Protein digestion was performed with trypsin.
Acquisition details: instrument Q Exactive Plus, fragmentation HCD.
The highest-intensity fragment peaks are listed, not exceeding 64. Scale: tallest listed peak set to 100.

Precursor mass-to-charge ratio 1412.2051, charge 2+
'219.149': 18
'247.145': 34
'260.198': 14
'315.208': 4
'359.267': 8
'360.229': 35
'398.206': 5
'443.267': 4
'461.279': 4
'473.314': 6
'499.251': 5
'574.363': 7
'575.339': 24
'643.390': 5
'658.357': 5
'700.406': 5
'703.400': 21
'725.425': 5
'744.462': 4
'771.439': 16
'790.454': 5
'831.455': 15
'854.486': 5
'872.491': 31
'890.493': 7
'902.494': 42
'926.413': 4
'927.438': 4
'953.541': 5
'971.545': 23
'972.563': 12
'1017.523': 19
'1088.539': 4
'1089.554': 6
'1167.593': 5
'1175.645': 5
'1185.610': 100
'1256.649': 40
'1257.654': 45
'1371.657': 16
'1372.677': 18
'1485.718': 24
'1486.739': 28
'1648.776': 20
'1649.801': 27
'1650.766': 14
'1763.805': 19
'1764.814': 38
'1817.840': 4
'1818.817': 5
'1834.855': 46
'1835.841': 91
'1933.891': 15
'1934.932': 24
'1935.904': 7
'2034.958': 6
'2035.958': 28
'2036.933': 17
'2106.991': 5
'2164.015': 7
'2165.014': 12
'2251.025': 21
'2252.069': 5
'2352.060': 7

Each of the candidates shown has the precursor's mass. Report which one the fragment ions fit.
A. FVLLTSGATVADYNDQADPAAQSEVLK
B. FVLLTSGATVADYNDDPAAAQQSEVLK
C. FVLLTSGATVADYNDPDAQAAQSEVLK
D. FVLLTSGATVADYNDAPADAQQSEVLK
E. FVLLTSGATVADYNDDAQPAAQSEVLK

(D)

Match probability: 99%
Assignments: {"a2": 219.149, "b2": 247.145, "y2": 260.198, "y3": 359.267, "b3": 360.229, "b4": 473.314, "b5": 574.363, "y5": 575.339, "b6-H2O": 643.390, "b7-H2O": 700.406, "y6": 703.400, "b8-H2O": 771.439, "y7": 831.455, "b9-H2O": 872.491, "b9": 890.493, "y8": 902.494, "b10-H2O": 971.545, "y9": 1017.523, "y10": 1088.539, "y11-H2O": 1167.593, "b12": 1175.645, "y11": 1185.610, "y12": 1256.649, "y12 iso1": 1257.654, "y13": 1371.657, "y14": 1485.718, "y15": 1648.776, "y16": 1763.805, "y16 iso1": 1764.814, "y17-NH3": 1817.840, "y17": 1834.855, "y18": 1933.891, "y19": 2034.958}